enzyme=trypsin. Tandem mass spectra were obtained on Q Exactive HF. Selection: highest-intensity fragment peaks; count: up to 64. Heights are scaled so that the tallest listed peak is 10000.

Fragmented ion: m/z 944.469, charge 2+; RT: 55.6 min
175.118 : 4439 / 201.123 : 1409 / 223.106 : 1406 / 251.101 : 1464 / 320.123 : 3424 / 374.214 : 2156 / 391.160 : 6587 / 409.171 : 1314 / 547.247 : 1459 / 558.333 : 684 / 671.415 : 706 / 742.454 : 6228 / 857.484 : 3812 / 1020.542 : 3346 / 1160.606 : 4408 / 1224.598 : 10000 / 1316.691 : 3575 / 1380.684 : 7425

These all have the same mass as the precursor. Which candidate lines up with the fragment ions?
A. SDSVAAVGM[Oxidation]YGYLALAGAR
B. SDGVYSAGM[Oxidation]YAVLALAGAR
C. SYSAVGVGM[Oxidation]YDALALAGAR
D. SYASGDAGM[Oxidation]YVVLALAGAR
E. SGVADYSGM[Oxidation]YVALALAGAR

The peptide is SYSAVGVGM[Oxidation]YDALALAGAR (C). The matched b and y ions number 4 for A, 4 for B, 11 for C, 6 for D and 5 for E.

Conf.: confident
Fragment assignments: 175.12 [y1], 223.11 [a2], 251.10 [b2], 320.12 [b3-H2O], 374.21 [y4], 391.16 [b4-H2O], 409.17 [b4], 547.25 [b6-H2O], 558.33 [y6], 671.42 [y7], 742.45 [y8], 857.48 [y9], 1020.54 [y10], 1160.61 [y12-CH4SO], 1224.60 [y12], 1316.69 [y14-CH4SO], 1380.68 [y14]